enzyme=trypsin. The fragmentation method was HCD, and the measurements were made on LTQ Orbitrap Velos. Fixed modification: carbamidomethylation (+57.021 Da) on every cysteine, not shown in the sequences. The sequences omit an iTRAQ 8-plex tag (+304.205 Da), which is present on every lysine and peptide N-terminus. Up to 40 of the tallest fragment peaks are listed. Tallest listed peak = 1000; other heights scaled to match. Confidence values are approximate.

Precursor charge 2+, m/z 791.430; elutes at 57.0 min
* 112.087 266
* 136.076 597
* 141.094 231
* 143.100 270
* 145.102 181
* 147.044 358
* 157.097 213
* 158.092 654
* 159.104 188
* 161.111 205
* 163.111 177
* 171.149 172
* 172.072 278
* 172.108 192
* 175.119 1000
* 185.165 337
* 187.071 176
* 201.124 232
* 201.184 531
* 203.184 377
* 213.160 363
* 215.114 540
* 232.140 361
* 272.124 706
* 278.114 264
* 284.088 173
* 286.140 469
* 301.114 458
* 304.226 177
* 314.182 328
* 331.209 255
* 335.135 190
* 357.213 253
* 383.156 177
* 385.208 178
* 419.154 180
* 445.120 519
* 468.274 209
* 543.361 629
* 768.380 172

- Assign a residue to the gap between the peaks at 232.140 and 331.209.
  Between the peaks lies a gap of 99.069, matching valine (V), for which the residue mass is 99.068.

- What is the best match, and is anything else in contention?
  #1 YNGEVGDIVVGR (99%)

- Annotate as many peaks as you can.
  m/z 112.087: Imm-R-NH3
m/z 136.076: Imm-Y
m/z 158.092: y1-NH3
m/z 175.119: y1
m/z 215.114: y2-NH3
m/z 232.140: y2
m/z 272.124: internal VGD
m/z 286.140: internal GEV
m/z 301.114: internal NGE
m/z 314.182: y3-NH3
m/z 331.209: y3
m/z 385.208: internal VGDI
m/z 468.274: b1
m/z 543.361: y5
m/z 768.380: b4